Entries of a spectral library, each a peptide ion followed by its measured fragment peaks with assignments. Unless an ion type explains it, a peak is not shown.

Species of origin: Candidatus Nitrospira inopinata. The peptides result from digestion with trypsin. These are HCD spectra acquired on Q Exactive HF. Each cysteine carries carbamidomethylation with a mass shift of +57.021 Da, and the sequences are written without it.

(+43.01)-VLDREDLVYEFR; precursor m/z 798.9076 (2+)
112.0874 2 immonium R-NH3
115.0871 8 a1
120.0812 8 immonium F
136.0761 8 immonium Y
143.0819 6 b1
158.0927 6 y1-NH3
175.1194 19 y1
293.1137 2 internal YE
305.1614 9 y2-NH3
322.1880 52 y2
451.2312 3 y3
597.2670 3 y4-NH3
605.2995 3 y9-NH3++
613.8130 33 y9++
713.3629 6 y5
754.3378 6 b6-NH3
771.3643 13 b6
789.8984 2 precursor-H2O++
790.3926 100 precursor-NH3++
826.4470 22 y6
884.4466 5 b7
941.4739 7 y7
966.4912 4 b8-NH3
983.5181 10 b8
1070.5177 9 y8
1129.5537 3 b9-NH3
1146.5811 5 b9
1209.5930 2 y9-NH3
1247.6287 3 a10
1258.5974 10 b10-NH3
1275.6240 13 b10
1324.6194 6 y10-NH3
1422.6967 2 b11
1437.7009 4 y11-NH3
P(correct): 85%